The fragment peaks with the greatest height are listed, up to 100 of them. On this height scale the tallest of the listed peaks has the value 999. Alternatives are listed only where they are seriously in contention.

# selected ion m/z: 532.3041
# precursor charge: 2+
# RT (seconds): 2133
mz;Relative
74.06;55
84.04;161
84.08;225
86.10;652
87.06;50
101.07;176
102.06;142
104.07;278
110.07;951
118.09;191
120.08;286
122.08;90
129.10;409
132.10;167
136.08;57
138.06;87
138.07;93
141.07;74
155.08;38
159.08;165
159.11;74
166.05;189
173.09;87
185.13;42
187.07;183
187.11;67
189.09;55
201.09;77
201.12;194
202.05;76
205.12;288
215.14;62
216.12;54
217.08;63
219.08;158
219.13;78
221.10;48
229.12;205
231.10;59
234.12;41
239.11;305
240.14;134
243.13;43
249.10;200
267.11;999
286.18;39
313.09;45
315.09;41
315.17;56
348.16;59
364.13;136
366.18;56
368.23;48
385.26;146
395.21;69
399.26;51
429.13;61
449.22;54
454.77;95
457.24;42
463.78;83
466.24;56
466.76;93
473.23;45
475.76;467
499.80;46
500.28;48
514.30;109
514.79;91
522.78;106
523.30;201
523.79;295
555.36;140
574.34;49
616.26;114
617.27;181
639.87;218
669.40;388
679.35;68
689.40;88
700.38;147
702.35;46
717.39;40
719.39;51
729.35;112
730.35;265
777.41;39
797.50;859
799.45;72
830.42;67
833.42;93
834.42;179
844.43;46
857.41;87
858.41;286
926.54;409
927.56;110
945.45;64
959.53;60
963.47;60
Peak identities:
E-H2O immonium: 84.04
K-NH3 immonium: 84.08
L/I immonium: 86.10
N immonium: 87.06
E immonium: 102.06
H immonium: 110.07
y1+: 132.10
a2+: 239.11
b2-H2O+: 249.10
b2+: 267.11
y3-NH3+: 368.23
y3+: 385.26
b3+: 395.21
y7++: 399.26
y8-H2O++: 454.77
y8++: 463.78
b8++: 466.76
precursor-H2O++: 523.30
precursor-NH3++: 523.79
y5+: 555.36
y6+: 669.40
b6+: 679.35
y7+: 797.50
y8+: 926.54
Best hit: HEKNGLPRL - secure, 99%
Modified residues: none
Formula: C46H78N16O13
Theoretical neutral mass: 1062.5934 Da
Error: +0.2 ppm
Backbone bonds with an ion: 6 of 8
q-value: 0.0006
From protein: Carbohydrate sulfotransferase 10 (CHST10, O43529)
Residues: 159-167
Neutral mass: 1062.594 Da
Residues the ladder does not order: G5-L6, P7-R8

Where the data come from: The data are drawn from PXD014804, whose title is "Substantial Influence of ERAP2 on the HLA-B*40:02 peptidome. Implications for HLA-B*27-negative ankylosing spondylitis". Sample source (organism): Homo sapiens. Recorded for this sample: strain: HMy2.C1R transfected with HLA-B*40:02; material: B lymphoblastoid cells; extract: HLA class I-bound peptides (W6/32 immunoaffinity, acid elution). The peptides were measured without protease digestion. The fragmentation method was HCD, and the measurements were made on Q Exactive.